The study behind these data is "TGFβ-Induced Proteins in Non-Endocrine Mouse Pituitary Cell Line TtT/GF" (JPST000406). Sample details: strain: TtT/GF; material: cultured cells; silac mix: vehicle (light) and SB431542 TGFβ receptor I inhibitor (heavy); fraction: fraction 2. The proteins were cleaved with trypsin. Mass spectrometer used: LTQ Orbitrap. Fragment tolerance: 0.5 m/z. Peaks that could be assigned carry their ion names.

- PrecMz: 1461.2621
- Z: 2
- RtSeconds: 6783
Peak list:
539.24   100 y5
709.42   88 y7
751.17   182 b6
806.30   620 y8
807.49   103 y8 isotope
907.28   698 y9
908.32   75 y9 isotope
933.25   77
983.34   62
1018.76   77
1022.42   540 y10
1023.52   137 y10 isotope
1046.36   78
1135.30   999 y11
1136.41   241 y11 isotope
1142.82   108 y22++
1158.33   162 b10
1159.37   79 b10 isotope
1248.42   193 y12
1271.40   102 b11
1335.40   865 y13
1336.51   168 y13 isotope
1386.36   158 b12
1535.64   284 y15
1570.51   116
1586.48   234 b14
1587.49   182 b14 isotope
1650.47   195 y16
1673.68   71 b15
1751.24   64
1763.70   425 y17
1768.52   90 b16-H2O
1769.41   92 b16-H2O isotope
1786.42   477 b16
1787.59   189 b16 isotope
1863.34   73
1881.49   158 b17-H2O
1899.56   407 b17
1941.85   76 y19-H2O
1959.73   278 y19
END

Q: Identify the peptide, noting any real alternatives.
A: FMC[Carbamidomethyl]AQLPNPVLDSISIIDTPGILSGEK[Label:13C(6)] (confidence 0.99)